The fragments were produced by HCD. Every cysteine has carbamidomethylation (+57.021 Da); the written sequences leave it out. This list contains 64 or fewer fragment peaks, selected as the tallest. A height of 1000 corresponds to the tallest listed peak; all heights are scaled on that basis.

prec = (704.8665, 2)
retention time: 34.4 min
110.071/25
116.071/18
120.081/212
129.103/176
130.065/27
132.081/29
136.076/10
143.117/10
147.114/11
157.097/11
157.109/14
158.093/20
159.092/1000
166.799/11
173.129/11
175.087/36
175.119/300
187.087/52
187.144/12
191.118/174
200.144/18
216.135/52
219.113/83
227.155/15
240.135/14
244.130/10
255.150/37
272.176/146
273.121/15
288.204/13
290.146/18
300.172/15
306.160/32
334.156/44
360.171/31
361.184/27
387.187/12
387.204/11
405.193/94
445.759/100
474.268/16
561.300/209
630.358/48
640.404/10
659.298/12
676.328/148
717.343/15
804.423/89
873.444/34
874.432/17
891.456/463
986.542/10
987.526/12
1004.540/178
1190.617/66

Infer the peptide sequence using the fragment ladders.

Given a precursor m/z of 704.8665 and a charge of 2+, the neutral mass equals 1407.718 Da.

The y series is read from the C-terminus and starts from water plus a proton (19.018):
y1 175.119: +156.101 = R
y2 290.146: +115.027 = D
y3 361.184: +71.038 = A
y4 474.268: +113.084 = L/I
y5 561.300: +87.032 = S
y6 676.328: +115.028 = D
y7 804.423: +128.095 = K
y8 891.456: +87.033 = S
y9 1004.540: +113.084 = L/I
y10 1190.617: +186.077 = W
Final y -> MH+: 218.11 = a gap (could be A + F, in either order)

b series, reading in from the N-terminus, initial value a proton (1.007):
b2 219.113: +218.106 = a gap (could be A + F, in either order)
b3 405.193: +186.080 = W

The steps fix <gap 218.106>WLSKDSLADR, where a mass stands for residues that they leave open. Any L could be I.

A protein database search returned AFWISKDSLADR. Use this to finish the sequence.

AF weighs 218.106, for the gap of 218.106.
Its calculated mass is 1407.715 Da, and the precursor gives 1407.718.

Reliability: 99%
Fragment annotation: 159.092 imm W; 891.456 y8; 175.119 y1; 120.081 imm F; 561.300 y5; 1004.540 y9; 191.118 a2; 676.328 y6; 272.176 int. WI-CO; 405.193 b3; 804.423 y7; 219.113 b2; 1190.617 y10; 216.135 int. SK; 334.156 int. FW; 873.444 y8-H2O; 306.160 int. FW-CO; 361.184 y3; 158.093 y1-NH3; 290.146 y2; 874.432 y8-NH3; 474.268 y4; 273.121 y2-NH3; 300.172 int. WI; 157.109 y1-H2O; 387.187 b3-H2O; 659.298 y6-NH3; 387.204 int. WIS; 244.130 int. KD